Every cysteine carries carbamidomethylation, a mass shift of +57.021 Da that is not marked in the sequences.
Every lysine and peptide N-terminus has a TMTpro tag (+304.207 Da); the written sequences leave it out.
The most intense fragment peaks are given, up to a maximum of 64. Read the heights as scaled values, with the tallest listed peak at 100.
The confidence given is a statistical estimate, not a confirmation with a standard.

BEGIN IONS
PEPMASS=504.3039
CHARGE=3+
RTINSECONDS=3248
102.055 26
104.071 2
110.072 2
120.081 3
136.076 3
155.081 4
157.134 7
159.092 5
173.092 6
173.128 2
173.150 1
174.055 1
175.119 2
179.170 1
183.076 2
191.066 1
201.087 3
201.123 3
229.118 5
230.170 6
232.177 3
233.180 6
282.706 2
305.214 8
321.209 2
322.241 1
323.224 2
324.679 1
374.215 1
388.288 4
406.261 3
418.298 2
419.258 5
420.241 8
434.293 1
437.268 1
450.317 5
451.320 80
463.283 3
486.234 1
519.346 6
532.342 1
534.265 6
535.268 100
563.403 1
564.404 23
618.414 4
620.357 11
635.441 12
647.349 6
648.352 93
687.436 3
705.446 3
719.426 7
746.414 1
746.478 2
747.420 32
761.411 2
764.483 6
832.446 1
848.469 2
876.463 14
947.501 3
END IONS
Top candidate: N[Deamidated]DLVEALK
ID confidence: 0.98
Could also be: none
Modified residues: deamidation on N1; Formula: C55[13C]14H117N11[15N]4O21; Bonds covered: 7 of 7; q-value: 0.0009; Taxon: Homo sapiens; Precursor neutral mass: 1509.890 Da; Stretches of unproven order: none
Annotated peaks: 535.268 -> b2; 648.352 -> b3; 451.320 -> y1; 747.420 -> b4; 102.055 -> E immonium; 564.404 -> y2; 876.463 -> b5; 635.441 -> y3; 620.357 -> a3; 305.214 -> whole tag; 420.241 -> b1; 719.426 -> a4; 173.092 -> int EA-CO; 764.483 -> y4; 229.118 -> int DL; 618.414 -> y3-NH3; 947.501 -> b6; 201.087 -> int EA; 201.123 -> int DL-CO; 746.478 -> y4-H2O; 183.076 -> int EA-H2O; 848.469 -> a5; 282.706 -> y2++; 434.293 -> y1-NH3

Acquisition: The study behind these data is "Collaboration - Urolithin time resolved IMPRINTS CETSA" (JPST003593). Sample from Homo sapiens. Sample conditions: strain: HEK293; material: cells; fraction: 8. Proteins were digested with trypsin. Precursors were fragmented using HCD; instrument: Q Exactive.